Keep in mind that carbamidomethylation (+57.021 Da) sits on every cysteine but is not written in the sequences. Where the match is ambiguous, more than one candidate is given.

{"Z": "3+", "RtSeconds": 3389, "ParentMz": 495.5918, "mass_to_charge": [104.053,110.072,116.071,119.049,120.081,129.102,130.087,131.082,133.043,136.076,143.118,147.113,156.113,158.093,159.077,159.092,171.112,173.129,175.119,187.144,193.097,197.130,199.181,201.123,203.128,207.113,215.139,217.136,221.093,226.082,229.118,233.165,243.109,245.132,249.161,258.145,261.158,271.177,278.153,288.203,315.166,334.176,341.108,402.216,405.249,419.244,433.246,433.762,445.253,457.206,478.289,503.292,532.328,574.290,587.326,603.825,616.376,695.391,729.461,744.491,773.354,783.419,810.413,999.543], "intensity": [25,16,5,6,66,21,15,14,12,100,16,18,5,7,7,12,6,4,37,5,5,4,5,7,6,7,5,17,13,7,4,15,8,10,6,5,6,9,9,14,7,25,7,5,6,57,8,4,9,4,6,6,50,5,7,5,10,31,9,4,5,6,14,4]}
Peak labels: y1 175.12, y2 288.20, y3 419.24, y4 532.33, y5 695.39, y6 810.41, b2 221.09, b3 334.18, b4 433.25, y1-NH3 158.09, y2-NH3 271.18, y3-NH3 402.22, b7-NH3 773.35, a2 193.10, a4 405.25, internal-GI-CO 143.12, internal-GI 171.11, internal-IM-CO 217.14, internal-NQ 243.11, internal-IM 245.13, internal-VNQD 457.21, immonium M 104.05, immonium Y 136.08
Likeliest peptide: YGIVNQDYIMLR [99%]
Modified residues: none; Chemical formula: C67H105N17O19S; Calculated monoisotopic mass: 1483.7493 Da; Intensity explained: 56%; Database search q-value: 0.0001

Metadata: The digestion used trypsin. Fragmented by HCD.